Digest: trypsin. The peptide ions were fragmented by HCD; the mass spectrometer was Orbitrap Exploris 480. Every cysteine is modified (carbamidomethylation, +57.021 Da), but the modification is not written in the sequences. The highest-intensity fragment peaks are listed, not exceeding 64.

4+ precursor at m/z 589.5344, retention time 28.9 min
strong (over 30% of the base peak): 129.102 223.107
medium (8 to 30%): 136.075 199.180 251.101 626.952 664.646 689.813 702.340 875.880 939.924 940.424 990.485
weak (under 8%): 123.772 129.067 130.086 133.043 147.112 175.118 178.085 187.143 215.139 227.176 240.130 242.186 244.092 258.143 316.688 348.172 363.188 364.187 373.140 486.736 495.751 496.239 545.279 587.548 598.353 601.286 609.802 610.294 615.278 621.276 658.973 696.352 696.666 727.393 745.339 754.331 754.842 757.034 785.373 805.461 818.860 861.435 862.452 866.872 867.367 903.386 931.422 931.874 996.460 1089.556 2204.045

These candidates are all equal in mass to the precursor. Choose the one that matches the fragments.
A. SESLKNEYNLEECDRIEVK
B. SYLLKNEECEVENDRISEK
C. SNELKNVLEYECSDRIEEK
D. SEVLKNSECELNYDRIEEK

Answer: B
Matched b and y ions: 1 for A, 21 for B, 1 for C and 2 for D.

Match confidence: 99%
Ions assigned: y1-18 at 129.102, y1-17 at 130.086, immonium C(cam) at 133.043, immonium Y at 136.075, y1 at 147.112, int LL-28 at 199.180, a2 at 223.107, int LL at 227.176, int LK at 242.186, int NE at 244.092, b2 at 251.101, y2-18 at 258.143, y5^2 at 316.688, y3 at 363.188, b3 at 364.187, y8-18^2 at 486.736, y8^2 at 495.751, y9^2 at 545.279, y10-17^2 at 601.286, y10^2 at 609.802, y15^3 at 626.952, y16^3 at 664.646, y11^2 at 689.813, y17^3 at 702.340, y12-18^2 at 745.339, y12^2 at 754.331, y13^2 at 818.860, y7 at 861.435, y14-18^2 at 866.872, y14-17^2 at 867.367, y14^2 at 875.880, b15-18^2 at 931.422, y15^2 at 939.924, b15^2 at 940.424, y8 at 990.485, y16^2 at 996.460, y9 at 1089.556